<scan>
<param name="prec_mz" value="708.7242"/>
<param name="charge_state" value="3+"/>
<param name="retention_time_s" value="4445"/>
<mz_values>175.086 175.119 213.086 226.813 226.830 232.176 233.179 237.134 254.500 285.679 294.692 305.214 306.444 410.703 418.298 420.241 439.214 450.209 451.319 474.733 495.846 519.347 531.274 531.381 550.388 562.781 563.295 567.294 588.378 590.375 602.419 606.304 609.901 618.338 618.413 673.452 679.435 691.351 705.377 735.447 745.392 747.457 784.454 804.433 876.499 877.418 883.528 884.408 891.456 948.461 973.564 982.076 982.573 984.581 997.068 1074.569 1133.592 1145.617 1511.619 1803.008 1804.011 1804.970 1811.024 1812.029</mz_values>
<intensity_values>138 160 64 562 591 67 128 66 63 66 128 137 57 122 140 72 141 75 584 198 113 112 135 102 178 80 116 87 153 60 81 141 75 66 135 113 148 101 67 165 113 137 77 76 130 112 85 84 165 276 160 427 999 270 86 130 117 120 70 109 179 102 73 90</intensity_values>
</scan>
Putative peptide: (tmtpro)-DADVDGALAASVFHK(tmtpro)
Match confidence: 99%
Runners-up: none in contention
Formula: C82[13C]14H152N20[15N]4O29 | Theoretical neutral mass: 2123.1508 Da | Matched intensity: 18% | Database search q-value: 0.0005 | Residues whose order the peaks leave open: A2-D3, D5-G6, L8-V12
What each peak is:
451.319  y1
948.461  b7
735.447  y3
588.378  y2
606.304  b3
305.214  cleaved tag
294.692  y2²⁺
877.418  b6
420.241  b1
705.377  b4

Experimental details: The digest was prepared with trypsin. The mass spectrometer used for acquisition was Orbitrap Fusion Lumos.